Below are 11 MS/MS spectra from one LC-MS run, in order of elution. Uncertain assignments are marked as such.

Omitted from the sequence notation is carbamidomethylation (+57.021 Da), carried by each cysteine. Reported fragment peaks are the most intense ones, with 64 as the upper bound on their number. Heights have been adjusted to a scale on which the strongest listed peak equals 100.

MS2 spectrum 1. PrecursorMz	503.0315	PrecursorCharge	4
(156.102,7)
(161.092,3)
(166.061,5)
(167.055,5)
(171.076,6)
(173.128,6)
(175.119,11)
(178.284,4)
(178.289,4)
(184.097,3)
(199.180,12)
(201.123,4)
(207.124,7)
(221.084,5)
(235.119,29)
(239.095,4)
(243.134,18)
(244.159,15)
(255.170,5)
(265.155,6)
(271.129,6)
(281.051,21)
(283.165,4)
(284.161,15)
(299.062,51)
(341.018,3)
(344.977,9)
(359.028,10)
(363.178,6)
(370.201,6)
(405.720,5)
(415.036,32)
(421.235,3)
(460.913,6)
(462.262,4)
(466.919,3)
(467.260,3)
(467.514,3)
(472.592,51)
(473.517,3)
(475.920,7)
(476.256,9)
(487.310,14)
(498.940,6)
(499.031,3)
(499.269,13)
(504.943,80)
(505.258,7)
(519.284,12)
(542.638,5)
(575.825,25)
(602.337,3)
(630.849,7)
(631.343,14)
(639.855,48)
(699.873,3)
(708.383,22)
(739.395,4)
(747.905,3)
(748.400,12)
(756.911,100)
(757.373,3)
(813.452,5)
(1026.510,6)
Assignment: unidentified

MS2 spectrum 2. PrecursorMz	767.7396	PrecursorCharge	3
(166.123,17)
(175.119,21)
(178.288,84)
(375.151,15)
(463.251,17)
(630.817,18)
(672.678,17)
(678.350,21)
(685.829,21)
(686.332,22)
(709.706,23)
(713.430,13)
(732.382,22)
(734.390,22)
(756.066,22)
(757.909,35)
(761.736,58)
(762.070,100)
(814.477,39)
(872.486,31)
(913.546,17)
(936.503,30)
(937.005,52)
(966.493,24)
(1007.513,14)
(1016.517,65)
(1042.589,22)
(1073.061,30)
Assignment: unidentified

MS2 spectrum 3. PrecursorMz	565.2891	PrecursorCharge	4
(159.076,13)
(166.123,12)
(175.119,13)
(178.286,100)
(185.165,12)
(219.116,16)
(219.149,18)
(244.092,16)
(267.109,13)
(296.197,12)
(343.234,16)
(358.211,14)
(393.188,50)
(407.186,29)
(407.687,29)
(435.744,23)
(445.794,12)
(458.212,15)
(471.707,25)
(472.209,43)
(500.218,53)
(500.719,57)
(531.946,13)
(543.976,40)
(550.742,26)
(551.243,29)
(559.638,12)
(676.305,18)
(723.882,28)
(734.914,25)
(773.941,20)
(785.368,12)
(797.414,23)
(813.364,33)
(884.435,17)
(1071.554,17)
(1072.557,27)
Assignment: unknown

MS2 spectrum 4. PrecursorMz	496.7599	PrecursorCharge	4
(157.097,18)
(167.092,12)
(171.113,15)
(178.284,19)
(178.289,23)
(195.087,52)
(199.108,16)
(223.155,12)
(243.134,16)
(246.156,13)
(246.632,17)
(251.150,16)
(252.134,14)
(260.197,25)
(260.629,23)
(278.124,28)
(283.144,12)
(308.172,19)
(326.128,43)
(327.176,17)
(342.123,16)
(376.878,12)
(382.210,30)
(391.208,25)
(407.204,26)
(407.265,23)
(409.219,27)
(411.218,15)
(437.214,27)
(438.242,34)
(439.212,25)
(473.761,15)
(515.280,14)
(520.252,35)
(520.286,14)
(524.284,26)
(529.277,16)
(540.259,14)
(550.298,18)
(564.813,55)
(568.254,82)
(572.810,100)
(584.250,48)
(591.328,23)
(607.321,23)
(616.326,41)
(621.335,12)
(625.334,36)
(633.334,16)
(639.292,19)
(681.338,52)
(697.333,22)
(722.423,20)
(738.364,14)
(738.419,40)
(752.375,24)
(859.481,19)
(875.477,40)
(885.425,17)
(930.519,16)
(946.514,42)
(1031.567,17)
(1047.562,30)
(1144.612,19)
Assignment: unknown

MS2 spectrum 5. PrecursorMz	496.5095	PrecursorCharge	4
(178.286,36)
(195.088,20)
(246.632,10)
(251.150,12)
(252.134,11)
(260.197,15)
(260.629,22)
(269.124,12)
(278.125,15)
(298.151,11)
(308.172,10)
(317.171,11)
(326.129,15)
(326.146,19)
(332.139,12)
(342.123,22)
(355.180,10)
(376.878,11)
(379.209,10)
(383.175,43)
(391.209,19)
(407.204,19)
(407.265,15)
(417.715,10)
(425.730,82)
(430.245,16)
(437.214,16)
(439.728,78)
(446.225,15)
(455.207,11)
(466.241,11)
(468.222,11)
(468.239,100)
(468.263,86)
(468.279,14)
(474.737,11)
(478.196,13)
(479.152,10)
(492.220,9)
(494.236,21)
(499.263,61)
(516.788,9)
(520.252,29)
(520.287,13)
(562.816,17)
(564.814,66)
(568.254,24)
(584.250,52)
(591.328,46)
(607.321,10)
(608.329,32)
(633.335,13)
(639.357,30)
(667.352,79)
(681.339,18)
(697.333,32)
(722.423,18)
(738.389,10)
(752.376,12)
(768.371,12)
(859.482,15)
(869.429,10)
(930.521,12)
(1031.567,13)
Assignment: no reliable match

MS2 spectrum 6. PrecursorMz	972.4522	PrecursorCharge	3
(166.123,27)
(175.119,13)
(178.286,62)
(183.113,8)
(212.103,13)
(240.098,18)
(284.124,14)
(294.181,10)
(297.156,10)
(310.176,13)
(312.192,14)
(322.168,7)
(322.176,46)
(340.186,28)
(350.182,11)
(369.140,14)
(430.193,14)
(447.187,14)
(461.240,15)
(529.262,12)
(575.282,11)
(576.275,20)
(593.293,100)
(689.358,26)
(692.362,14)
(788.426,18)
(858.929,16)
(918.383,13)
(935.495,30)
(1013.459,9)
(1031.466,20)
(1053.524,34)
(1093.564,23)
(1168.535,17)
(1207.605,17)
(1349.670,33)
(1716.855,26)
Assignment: unassigned

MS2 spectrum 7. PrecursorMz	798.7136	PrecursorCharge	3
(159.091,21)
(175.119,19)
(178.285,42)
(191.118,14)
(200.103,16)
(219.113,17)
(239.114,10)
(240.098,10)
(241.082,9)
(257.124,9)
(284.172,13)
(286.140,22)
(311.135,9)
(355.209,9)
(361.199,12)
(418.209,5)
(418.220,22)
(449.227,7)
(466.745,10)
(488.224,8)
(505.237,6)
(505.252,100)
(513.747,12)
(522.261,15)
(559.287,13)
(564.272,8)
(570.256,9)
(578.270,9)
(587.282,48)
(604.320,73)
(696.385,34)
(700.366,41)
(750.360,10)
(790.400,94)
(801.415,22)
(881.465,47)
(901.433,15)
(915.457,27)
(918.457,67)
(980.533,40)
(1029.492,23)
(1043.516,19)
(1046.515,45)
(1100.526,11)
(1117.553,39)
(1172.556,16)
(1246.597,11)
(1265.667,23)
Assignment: unidentified

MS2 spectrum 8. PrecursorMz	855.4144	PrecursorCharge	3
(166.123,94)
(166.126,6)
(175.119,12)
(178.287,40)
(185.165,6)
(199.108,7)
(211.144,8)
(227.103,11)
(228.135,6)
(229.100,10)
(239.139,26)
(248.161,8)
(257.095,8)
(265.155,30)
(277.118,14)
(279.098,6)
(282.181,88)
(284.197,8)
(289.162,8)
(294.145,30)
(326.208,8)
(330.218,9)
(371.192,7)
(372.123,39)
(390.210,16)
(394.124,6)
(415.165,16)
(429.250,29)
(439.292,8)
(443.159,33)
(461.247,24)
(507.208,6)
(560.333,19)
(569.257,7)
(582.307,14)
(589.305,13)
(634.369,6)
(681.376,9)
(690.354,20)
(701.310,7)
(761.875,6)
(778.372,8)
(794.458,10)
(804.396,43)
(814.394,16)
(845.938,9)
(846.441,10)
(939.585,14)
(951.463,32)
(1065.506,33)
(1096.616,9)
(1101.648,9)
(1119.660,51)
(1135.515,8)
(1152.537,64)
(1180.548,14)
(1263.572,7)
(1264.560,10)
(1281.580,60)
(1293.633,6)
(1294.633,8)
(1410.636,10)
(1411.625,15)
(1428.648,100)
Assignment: no peptide assigned

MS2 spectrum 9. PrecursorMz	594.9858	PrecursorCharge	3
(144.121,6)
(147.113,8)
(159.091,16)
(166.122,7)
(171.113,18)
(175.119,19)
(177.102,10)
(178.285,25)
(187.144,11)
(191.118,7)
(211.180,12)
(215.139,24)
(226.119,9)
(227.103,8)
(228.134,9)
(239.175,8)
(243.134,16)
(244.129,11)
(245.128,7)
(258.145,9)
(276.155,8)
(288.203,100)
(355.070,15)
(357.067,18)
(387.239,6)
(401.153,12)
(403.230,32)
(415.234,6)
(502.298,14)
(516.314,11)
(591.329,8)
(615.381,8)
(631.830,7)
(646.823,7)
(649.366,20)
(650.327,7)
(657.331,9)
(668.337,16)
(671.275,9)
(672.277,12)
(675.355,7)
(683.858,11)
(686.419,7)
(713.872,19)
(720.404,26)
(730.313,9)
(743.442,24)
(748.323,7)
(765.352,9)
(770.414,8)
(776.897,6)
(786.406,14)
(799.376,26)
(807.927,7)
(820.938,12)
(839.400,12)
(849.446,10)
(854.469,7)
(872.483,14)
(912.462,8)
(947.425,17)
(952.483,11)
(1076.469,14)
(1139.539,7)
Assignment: no reliable match

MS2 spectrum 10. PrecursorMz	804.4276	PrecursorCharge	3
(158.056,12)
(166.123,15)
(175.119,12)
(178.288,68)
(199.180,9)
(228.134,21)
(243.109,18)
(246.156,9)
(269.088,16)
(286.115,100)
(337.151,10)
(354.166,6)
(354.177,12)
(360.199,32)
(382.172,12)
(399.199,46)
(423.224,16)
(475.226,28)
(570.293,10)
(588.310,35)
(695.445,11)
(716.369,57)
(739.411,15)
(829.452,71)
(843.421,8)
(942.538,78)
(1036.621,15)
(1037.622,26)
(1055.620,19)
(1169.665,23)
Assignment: none found

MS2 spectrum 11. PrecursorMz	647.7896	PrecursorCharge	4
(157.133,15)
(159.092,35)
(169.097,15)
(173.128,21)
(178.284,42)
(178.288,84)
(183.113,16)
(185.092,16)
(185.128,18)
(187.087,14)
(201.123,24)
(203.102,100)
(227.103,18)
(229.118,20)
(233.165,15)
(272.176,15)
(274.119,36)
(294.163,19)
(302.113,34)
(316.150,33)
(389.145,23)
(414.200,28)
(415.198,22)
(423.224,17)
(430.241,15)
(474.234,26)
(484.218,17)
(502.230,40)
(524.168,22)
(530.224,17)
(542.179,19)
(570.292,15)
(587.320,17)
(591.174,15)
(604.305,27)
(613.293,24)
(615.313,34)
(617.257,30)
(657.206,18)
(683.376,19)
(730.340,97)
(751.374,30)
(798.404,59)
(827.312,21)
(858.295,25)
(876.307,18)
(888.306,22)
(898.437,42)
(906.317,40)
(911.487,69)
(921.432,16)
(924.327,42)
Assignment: unknown

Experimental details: Sample source (organism): Escherichia coli. The study develops and validates false-discovery-rate estimation for protein-protein interactions identified by crosslinking mass spectrometry in E. coli. In this dataset, complexes affinity-purified from E. coli K12 strains with endogenously SPA-tagged RpoB, NusG or YacL were crosslinked with the photoactivatable crosslinker sulfo-SDA. Crosslinked peptides were separated by size exclusion and acquired per fraction in duplicate injections to map the binding site of YacL on RNA polymerase. Recorded for this sample: run type: fraction series; strain: K12; material: affinity pull-down eluate from cell lysate; genotype: SPA-tagged yacL; treatment: anti-FLAG pull-down, bait YacL; extract: sulfo-SDA crosslinked tryptic peptides, peptide size exclusion fraction; fraction: SEC fraction 08. Cleaved with trypsin. Acquisition was done on Orbitrap Fusion Lumos.